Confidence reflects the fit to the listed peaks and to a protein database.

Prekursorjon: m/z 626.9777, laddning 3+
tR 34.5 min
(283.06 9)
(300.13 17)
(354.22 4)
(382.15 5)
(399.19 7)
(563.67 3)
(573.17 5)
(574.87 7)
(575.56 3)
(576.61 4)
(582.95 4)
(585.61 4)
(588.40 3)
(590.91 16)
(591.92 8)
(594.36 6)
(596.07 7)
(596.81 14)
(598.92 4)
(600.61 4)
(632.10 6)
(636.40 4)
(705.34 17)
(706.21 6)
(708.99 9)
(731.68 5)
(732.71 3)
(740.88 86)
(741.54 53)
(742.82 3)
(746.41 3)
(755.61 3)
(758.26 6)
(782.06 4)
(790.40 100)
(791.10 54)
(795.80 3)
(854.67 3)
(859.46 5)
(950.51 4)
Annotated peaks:
y8	950.51
y12++	705.34
y13++	740.88
y14++	790.40
b2	300.13
b3	399.19
ID: (+57.02)-NQVAM(+15.99)NPTNTVFDAKR
Conf.: speculative
Close rivals: none
Neutral mass: 1877.911 Da

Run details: Species: Mus musculus. Sample conditions: material: heart ventricle lysate. Digestion of the proteins employed trypsin. For these measurements the instrument was LTQ Orbitrap Discovery and fragmentation was done by CID.